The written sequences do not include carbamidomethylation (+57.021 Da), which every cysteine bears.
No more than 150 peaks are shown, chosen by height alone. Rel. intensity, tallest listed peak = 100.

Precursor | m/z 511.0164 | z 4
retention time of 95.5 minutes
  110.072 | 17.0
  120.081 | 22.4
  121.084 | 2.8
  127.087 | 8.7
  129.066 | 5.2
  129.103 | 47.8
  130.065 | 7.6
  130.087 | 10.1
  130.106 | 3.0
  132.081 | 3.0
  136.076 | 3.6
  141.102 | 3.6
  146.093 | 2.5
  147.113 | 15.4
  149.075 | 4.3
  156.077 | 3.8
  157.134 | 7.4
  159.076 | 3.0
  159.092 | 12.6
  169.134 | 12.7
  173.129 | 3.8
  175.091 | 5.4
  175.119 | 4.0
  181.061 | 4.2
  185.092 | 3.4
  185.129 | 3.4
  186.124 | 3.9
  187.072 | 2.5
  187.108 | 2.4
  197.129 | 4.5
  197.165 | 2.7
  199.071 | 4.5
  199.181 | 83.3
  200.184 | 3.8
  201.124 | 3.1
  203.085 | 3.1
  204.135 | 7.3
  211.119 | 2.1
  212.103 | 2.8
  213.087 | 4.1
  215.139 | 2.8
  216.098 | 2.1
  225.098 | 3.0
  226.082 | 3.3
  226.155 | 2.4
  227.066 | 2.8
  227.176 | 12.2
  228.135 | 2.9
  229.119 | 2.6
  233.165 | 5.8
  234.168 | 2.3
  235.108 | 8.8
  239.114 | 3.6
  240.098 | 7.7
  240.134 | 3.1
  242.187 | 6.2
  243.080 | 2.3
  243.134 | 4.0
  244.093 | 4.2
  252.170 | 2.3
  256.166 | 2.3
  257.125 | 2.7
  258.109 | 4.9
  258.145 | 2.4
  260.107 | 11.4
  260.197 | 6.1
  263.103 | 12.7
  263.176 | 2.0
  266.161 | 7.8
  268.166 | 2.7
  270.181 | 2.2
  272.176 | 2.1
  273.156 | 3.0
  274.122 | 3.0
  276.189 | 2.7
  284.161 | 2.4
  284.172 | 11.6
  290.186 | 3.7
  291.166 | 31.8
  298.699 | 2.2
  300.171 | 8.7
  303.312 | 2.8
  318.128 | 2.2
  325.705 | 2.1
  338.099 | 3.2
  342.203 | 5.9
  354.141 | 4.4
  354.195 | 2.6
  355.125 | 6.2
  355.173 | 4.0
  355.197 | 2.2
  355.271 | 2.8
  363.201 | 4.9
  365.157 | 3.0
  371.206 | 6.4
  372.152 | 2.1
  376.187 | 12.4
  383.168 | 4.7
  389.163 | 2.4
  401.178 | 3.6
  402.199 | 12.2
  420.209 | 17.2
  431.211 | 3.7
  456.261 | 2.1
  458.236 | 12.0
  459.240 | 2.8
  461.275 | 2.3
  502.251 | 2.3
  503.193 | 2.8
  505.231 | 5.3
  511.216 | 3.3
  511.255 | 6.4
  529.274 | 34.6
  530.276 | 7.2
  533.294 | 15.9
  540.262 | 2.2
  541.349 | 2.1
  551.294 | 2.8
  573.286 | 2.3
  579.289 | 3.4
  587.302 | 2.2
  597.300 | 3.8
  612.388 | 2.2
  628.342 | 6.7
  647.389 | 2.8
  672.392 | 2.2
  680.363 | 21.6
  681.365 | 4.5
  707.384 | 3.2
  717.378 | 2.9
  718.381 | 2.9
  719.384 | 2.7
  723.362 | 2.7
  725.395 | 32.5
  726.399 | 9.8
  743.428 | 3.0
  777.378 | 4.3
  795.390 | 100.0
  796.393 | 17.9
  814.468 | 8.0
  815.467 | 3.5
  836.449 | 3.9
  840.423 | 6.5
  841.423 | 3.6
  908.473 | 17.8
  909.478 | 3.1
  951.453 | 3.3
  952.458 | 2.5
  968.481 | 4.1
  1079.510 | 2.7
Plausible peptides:
  LKLWMAAMQQDPVASSHK (almost certain)
PTMs: none | Chemical formula: C90H145N25O25S2 | Calculated monoisotopic mass: 2040.0285 Da | Share of listed intensity explained: 32% | Bonds covered: 15 of 17 | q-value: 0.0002 | Taxon: Mus musculus | Precursor neutral mass: 2040.036 Da | Order not fixed by the main ion series: L1-K2, M8-Q9
Fragment annotation: imm H (110.072), y1-H2O (129.103), y1-NH3 (130.087), y1-H2O+i (130.106), y1 (147.113), imm W (159.092), b3-H2O²⁺ (169.134), int. VAS-H2O (240.134), b2 (242.187), int. VAS (258.145), y2-H2O (266.161), int. PVA (268.166), int. MAA (274.122), y2 (284.172), y7-H2O²⁺ (354.195), int. PVAS (355.197), b3 (355.271), y7²⁺ (363.201), y3 (371.206), int. QQD (372.152), int. ASSH (383.168), int. WMA (389.163), int. LWM (431.211), y4 (458.236), y4+i (459.240), int. LWMA (502.251), int. MQQD (503.193), y5 (529.274), y5+i (530.276), y10-NH3²⁺ (540.262), b4 (541.349), int. PVASSH (579.289), y6 (628.342), b5 (672.392), y7-H2O (707.384), y7 (725.395), y7+i (726.399), b6 (743.428), b7 (814.468), b7+i (815.467), y8 (840.423), y8+i (841.423), y9-NH3 (951.453), y9-NH3+i (952.458), y9 (968.481), y10-NH3 (1079.510)
Another precursor seems to contribute: LIDFLESGK, 2+, precursor 511.28. Ions: y2 (204.135), b2 (227.176), y3 (291.166), b3 (342.203), y4 (420.209), y5 (533.294), y6 (680.363), y7 (795.390), y8 (908.473)

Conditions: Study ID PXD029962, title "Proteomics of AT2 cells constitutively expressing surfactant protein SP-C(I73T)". This one is from Mus musculus. Conditions of this sample: strain: C57BL/6J; material: isolated lung alveolar type 2 cells; genotype: wild type (WT/CreERT). Proteolytic enzyme: trypsin. For these measurements the instrument was Q Exactive HF and fragmentation was done by HCD.